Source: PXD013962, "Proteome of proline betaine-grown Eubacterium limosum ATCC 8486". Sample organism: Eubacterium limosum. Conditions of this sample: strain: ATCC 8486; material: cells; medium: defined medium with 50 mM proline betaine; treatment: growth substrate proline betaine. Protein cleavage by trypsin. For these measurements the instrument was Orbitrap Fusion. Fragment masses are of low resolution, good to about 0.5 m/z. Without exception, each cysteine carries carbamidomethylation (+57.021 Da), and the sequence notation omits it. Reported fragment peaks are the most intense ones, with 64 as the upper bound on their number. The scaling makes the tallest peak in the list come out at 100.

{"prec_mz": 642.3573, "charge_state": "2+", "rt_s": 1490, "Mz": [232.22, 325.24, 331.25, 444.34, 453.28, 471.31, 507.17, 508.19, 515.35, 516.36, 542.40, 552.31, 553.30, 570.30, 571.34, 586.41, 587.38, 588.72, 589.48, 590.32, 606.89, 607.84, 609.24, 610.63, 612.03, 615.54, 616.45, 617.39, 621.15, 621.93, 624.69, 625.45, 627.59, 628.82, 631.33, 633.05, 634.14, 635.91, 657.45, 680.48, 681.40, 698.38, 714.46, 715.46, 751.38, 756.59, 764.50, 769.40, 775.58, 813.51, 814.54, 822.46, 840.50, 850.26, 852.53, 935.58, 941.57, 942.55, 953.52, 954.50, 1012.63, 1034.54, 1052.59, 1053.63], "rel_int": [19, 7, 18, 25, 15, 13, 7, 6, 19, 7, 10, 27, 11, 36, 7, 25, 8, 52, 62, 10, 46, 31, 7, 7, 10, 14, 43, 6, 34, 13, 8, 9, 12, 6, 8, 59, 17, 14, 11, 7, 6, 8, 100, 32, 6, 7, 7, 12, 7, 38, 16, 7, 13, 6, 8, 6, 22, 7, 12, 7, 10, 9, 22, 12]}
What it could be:
1. EAAAQVGAAALVGR (0.99)
Formula: C54H94N18O18 | Monoisotopic mass: 1282.6993 Da | Precursor mass error: +0.5 ppm | Matched intensity: 58% | Backbone bonds with an ion: 10 of 13 | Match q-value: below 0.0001 | Observed mass: 1282.700 Da
Peaks accounted for: y2 at 232.22 | b4-H2O at 325.24 | y3 at 331.25 | y4 at 444.34 | b5-H2O at 453.28 | b5 or y10++ at 471.31 | y5 at 515.35 | y5 13C at 516.36 | y12++ or a6 at 542.40 | b6-H2O at 552.31 | b6 at 570.30 | b6 13C at 571.34 | y6 at 586.41 | y6 13C at 587.38 | b7-H2O at 609.24 | parent-H2O++ at 633.05 | y7 at 657.45 | b8-H2O at 680.48 | b8 at 698.38 | y8 at 714.46 | y8 13C at 715.46 | b9-H2O at 751.38 | b9 at 769.40 | y9 at 813.51 | y9 13C at 814.54 | b10-H2O at 822.46 | b10 at 840.50 | b11-H2O at 935.58 | y10 at 941.57 | y10 13C at 942.55 | b11 at 953.52 | b11 13C at 954.50 | y11 at 1012.63 | b12-H2O at 1034.54 | b12 at 1052.59 | b12 13C at 1053.63